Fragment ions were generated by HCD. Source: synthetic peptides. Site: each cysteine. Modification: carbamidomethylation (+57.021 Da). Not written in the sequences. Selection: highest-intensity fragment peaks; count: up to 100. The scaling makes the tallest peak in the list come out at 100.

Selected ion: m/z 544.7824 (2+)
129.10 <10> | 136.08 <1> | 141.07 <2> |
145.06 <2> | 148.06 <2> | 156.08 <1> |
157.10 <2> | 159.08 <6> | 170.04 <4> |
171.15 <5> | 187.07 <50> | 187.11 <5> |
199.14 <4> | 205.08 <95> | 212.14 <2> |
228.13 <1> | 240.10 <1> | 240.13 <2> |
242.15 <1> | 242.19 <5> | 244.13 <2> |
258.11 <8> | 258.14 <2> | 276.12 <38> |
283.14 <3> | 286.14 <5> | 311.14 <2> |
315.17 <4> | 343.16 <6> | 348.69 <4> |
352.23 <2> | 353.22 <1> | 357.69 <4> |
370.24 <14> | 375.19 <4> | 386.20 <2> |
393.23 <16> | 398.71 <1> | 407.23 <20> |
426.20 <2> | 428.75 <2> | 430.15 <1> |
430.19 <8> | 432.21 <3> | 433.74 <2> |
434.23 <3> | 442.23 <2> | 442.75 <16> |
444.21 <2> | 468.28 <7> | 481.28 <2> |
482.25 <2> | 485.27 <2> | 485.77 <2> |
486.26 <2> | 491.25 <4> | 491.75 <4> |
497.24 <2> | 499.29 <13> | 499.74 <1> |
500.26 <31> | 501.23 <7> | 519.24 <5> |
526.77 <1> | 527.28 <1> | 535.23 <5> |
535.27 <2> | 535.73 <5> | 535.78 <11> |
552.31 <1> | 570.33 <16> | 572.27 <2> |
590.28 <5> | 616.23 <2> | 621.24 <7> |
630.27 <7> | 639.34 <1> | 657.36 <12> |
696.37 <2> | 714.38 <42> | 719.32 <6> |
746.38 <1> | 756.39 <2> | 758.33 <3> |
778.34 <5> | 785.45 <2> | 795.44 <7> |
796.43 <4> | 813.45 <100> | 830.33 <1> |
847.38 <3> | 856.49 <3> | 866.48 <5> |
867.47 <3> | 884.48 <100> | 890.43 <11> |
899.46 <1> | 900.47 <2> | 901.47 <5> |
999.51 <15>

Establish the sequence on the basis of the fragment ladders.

For the precursor at m/z 544.7824 in charge state 2+, the neutral mass is 1087.550 Da.

y series, read from the C-terminus, starting from water plus a proton (19.018):
y 205.08: +186.06 = a gap, perhaps W, or A + D, or E + G
y 276.12: +71.04 = A
y 375.19: +99.07 = V
y 432.21: +57.02 = G
y 519.24: +87.03 = S
y 590.28: +71.04 = A
y 719.32: +129.04 = E
y 847.38: +128.06 = Q
Intact peptide (MH+) less the final y ion: 241.18 = a gap, perhaps K + L/I

Beginning at a proton (1.007), read the b ions from the N-terminus:
b2 242.19: +241.18 = a gap, perhaps K + L/I
b3 370.24: +128.05 = Q
b4 499.29: +129.05 = E
b5 570.33: +71.04 = A
b6 657.36: +87.03 = S
b7 714.38: +57.02 = G
b8 813.45: +99.07 = V
b9 884.48: +71.03 = A
b10 999.51: +115.03 = D
From the last b ion to the whole peptide (MH+ - H2O): 71.04 = A

These steps get as far as <gap 241.18>QEASGVADA, leaving the gaps open.

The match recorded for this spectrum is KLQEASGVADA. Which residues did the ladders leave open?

KL weighs 241.179, for the gap of 241.18.
Its calculated mass is 1087.551 Da, and the precursor gives 1087.550.

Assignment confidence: almost certain
Interpreted peaks: internal-GV-CO = 129.10, internal-AS-H2O = 141.07, internal-SG = 145.06, internal-GV = 157.10, internal-AS = 159.08, y2-H2O = 187.07, y2 = 205.08, internal-GVA = 228.13, internal-LQ = 242.15, b2 = 242.19, internal-SGV = 244.13, y3-H2O = 258.11, y3 = 276.12, internal-VAD = 286.14, internal-ASGV = 315.17, internal-GVAD = 343.16, b7-H2O 2+ = 348.69, b3-H2O = 352.23, b3-NH3 = 353.22, b7 2+ = 357.69, b3 = 370.24, y4 = 375.19, b8-NH3 2+ = 398.71, b8 2+ = 407.23, y5 = 432.21, b9-H2O 2+ = 433.74, b9-NH3 2+ = 434.23, internal-LQEA = 442.23, b9 2+ = 442.75, b4-H2O = 481.28, b10-H2O 2+ = 491.25, b10-NH3 2+ = 491.75, b4 = 499.29, b10 2+ = 500.26, y6-H2O = 501.23, y6 = 519.24, parent-H2O 2+ = 535.78, b5-H2O = 552.31, b5 = 570.33, y7-H2O = 572.27, y7 = 590.28, b6-H2O = 639.34, b6 = 657.36, b7-H2O = 696.37, b7 = 714.38, y8 = 719.32, a8 = 785.45, b8-H2O = 795.44, b8-NH3 = 796.43, b8 = 813.45, y9 = 847.38, a9 = 856.49, b9-H2O = 866.48, b9 = 884.48, b10 = 999.51